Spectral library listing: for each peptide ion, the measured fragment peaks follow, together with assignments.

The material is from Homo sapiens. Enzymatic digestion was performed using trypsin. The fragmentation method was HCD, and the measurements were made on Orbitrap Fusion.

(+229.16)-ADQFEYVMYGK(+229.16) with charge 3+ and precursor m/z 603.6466
> 120.080: 32 (imm F)
> 120.091: 3
> 136.075: 100 (imm Y)
> 155.118: 4
> 173.147: 2
> 203.122: 3
> 222.094: 2
> 226.277: 12
> 230.169: 21 (intact tag)
> 235.144: 5
> 267.115: 9
> 277.118: 2 (int. FE)
> 301.210: 2 (b1)
> 314.666: 3
> 346.185: 3
> 376.274: 20 (y1)
> 410.707: 3
> 416.233: 17 (b2)
> 432.291: 3
> 433.297: 57 (y2)
> 489.367: 2
> 516.297: 3 (a3)
> 543.291: 2
> 544.292: 33 (b3)
> 595.359: 2
> 596.359: 53 (y3)
> 663.365: 10 (a4)
> 668.897: 2
> 691.360: 29 (b4)
> 726.401: 2
> 727.400: 25 (y4)
> 771.782: 2
> 792.404: 13 (a5)
> 819.401: 4
> 820.402: 83 (b5)
> 826.464: 6 (y5)
> 955.467: 10 (a6)
> 983.467: 34 (b6)
> 1054.537: 3 (a7)
> 1082.524: 9 (b7)
P(correct): 99%

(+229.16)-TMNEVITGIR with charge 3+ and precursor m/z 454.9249
> 120.080: 71
> 136.075: 8
> 143.118: 10
> 158.092: 14 (y1-17)
> 175.118: 40 (y1)
> 213.086: 23
> 230.170: 65 (intact tag)
> 248.180: 8
> 254.149: 9
> 271.177: 9 (y2-17)
> 328.198: 12 (y3-17)
> 331.216: 28 (b1)
> 343.254: 11
> 345.223: 26 (y3)
> 371.192: 9
> 376.275: 43
> 393.233: 27
> 429.245: 12 (y4-17)
> 446.271: 73 (y4)
> 459.312: 18
> 462.257: 32 (b2)
> 472.296: 23
> 473.293: 10
> 492.298: 16
> 516.335: 15
> 547.310: 13
> 548.309: 22 (a3)
> 559.355: 86 (y5)
> 576.299: 72 (b3)
> 607.326: 100
> 618.348: 8
> 619.358: 16
> 620.353: 12
> 658.425: 15 (y6)
> 677.347: 47 (a4)
> 678.361: 53
> 705.343: 86 (b4)
> 779.412: 12
> 804.413: 13 (b5)
> 807.412: 14
P(correct): 99%

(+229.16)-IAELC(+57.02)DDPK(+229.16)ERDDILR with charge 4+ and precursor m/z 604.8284
> 133.042: 6 (imm C(cam))
> 158.092: 5 (y1-17)
> 161.140: 3
> 175.119: 27 (y1)
> 226.260: 5
> 230.170: 22 (intact tag)
> 271.176: 3 (y2-17)
> 315.259: 6 (a1)
> 343.254: 10 (b1)
> 394.224: 5 (y6^2)
> 401.287: 13 (y3)
> 414.290: 10 (b2)
> 451.928: 8
> 457.269: 4
> 457.603: 100 (y9^3)
> 485.761: 17
> 490.272: 3
> 495.944: 10 (y10^3)
> 515.337: 4 (a3)
> 516.312: 7 (y4)
> 542.302: 8
> 543.336: 23 (b3)
> 598.844: 4
> 599.337: 5
> 599.830: 4
> 607.340: 9
> 607.840: 11
> 631.338: 4 (y5)
> 655.884: 3
> 656.417: 9 (b4)
> 672.676: 9 (b13^3)
> 677.385: 9 (y9-17^2)
> 685.903: 9 (y9^2)
> 692.025: 3 (y15^3)
> 739.068: 3
> 754.062: 6
> 816.432: 3
> 881.441: 3
> 931.471: 11 (b6)
> 1046.500: 25 (b7)
P(correct): 99%

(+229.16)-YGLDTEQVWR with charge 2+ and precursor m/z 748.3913
> 136.075: 8 (imm Y)
> 158.092: 11 (y1-17)
> 159.091: 31 (imm W)
> 175.118: 59 (y1)
> 175.156: 6
> 188.160: 10
> 226.270: 17
> 230.170: 100 (intact tag)
> 248.180: 13
> 327.143: 10
> 344.169: 20 (y2-17)
> 359.153: 8 (int. TEQ)
> 361.199: 10 (y2)
> 365.238: 23 (a1)
> 393.233: 15 (b1)
> 450.255: 13 (b2)
> 460.262: 7 (y3)
> 548.339: 7
> 563.338: 11 (b3)
> 588.324: 20 (y4)
> 621.389: 7
> 649.397: 11
> 678.365: 40 (b4)
> 679.360: 9
> 779.412: 12 (b5)
> 818.414: 52 (y6)
> 880.454: 8 (a6)
> 908.457: 30 (b6)
> 925.466: 7
> 933.433: 7 (y7)
> 1008.528: 13
> 1036.513: 40 (b7)
> 1046.510: 7 (y8)
> 1103.541: 22 (y9)
> 1135.589: 10 (b8)
> 1266.611: 18
> 1321.638: 10
> 1323.625: 7
> 1337.656: 16
> 1338.646: 53
P(correct): 99%

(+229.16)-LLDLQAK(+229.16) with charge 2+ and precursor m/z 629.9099
> 120.080: 10
> 133.043: 14
> 158.092: 7
> 175.118: 46
> 176.158: 6
> 188.158: 8
> 226.254: 7
> 226.284: 9
> 230.170: 100 (intact tag)
> 271.175: 9
> 273.213: 13
> 301.207: 28
> 315.257: 17 (a1)
> 343.254: 37 (b1)
> 376.275: 24 (y1)
> 414.289: 12
> 447.313: 16 (y2)
> 456.337: 17 (b2)
> 542.349: 27
> 571.363: 39 (b3)
> 575.372: 12 (y3)
> 618.341: 7
> 641.415: 12
> 688.453: 20 (y4)
> 698.438: 17
> 717.407: 9
> 767.452: 8
> 803.477: 8 (y5)
> 812.498: 9 (b5)
> 830.472: 12
> 845.465: 10
> 858.469: 26
> 916.566: 12 (y6)
> 958.545: 12
> 971.553: 8
> 1029.597: 15
> 1084.621: 6
> 1085.608: 6
> 1100.637: 19
> 1101.641: 61
P(correct): 99%

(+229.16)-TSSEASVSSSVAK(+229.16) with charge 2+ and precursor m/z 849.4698
> 176.160: 10
> 226.270: 24
> 230.170: 100 (intact tag)
> 230.197: 8
> 303.223: 13 (a1)
> 331.217: 28 (b1)
> 376.275: 55 (y1)
> 418.248: 12 (b2)
> 447.312: 36 (y2)
> 477.288: 11 (a3)
> 505.280: 12 (b3)
> 546.379: 13 (y3)
> 606.328: 9 (a4)
> 633.416: 10 (y4)
> 634.320: 37 (b4)
> 705.355: 30 (b5)
> 720.446: 14 (y5)
> 774.383: 11 (b6-18)
> 792.393: 40 (b6)
> 807.479: 37 (y6)
> 834.469: 10
> 840.458: 27 (parent-18^2)
> 840.970: 13 (parent-17^2)
> 873.447: 10 (b7-18)
> 891.468: 22 (b7)
> 906.551: 10 (y7)
> 978.490: 9 (b8)
> 993.576: 19 (y8)
> 1064.615: 15 (y9)
> 1065.547: 8
> 1134.547: 18 (b10-18)
> 1152.575: 21 (b10)
> 1233.628: 9 (b11-18)
> 1251.633: 14 (b11)
> 1280.684: 9 (y11)
> 1322.657: 17 (b12)
> 1367.720: 13 (y12)
> 1468.746: 13
> 1539.820: 21
> 1540.809: 39
P(correct): 99%